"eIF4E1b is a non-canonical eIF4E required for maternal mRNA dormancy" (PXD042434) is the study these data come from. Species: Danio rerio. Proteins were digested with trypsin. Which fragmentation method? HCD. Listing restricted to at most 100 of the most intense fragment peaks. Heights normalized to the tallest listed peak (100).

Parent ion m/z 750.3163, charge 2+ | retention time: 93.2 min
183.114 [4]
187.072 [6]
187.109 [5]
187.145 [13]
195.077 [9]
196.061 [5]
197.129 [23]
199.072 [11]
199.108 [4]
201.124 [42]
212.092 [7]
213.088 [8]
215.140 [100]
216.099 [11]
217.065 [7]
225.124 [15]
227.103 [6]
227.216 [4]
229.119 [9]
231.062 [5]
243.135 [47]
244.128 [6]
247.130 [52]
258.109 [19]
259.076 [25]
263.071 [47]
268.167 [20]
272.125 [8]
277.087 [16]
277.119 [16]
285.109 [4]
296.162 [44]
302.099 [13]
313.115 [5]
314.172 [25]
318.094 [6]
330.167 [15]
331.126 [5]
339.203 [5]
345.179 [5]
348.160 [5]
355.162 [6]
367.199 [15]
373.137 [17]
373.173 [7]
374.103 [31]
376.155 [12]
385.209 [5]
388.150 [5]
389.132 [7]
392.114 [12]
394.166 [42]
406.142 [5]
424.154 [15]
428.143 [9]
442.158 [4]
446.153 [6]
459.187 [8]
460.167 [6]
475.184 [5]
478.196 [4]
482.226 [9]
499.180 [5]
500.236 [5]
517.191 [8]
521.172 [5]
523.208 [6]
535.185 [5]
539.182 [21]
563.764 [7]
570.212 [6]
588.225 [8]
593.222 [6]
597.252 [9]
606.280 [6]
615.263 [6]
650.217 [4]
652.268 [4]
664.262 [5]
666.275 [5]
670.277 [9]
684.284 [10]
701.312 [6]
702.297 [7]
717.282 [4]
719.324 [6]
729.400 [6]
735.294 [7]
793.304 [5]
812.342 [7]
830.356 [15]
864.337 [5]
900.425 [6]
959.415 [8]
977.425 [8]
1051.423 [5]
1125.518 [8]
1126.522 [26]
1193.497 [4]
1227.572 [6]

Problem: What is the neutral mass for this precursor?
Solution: It is 1498.618 Da, since (m/z − 1.00728) × 2 gives that value.

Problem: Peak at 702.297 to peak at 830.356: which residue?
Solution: Gap 128.059: glutamine (Q), residue mass 128.059.

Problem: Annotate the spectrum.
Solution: y2 +DI at 247.130 | y3 +M(+15.99) at 394.166 | y4 +E at 523.208 | y5 +F at 670.277 | b2 +EL at 243.135 | b3 +A at 314.172 | b4 +A at 385.209 | b5 +D at 500.236 | b6 +D at 615.263 | b7 +S at 702.297 | b8 +Q at 830.356 | b9 +F at 977.425 | y2-H2O at 229.119 | y3-CH4SO at 330.167 | y3-H2O at 376.155 | y5-CH4SO at 606.280 | y5-H2O at 652.268 | y9-CH4SO at 1051.423 | y11-CH4SO at 1193.497 | b2-H2O at 225.124 | b3-H2O at 296.162 | b4-H2O at 367.199 | b5-H2O at 482.226 | b6-H2O at 597.252 | b7-H2O at 684.284 | b8-H2O at 812.342 | b9-H2O at 959.415 | a2 at 215.140 | internal AAD at 258.109 | internal ADD at 302.099 | internal DSQ-H2O at 313.115 | internal DDS at 318.094 | internal DSQ at 331.126 | internal AADD at 373.137 | internal EM(+15.99)D-H2O at 374.103 | internal ADDS at 389.132 | internal EM(+15.99)D at 392.114 | internal FEM(+15.99)-H2O at 406.142 | internal FEM(+15.99) at 424.154 | internal DDSQ at 446.153 | internal DSQF at 478.196 | internal FEM(+15.99)D at 539.182

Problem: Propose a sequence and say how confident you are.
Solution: {"ELAADDSQFEM(+15.99)DI": 0.99}

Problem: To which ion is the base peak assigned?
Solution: Ion: a2. m/z: 215.140. Corresponds to the first 2 residues (EL), charge 1+, minus CO.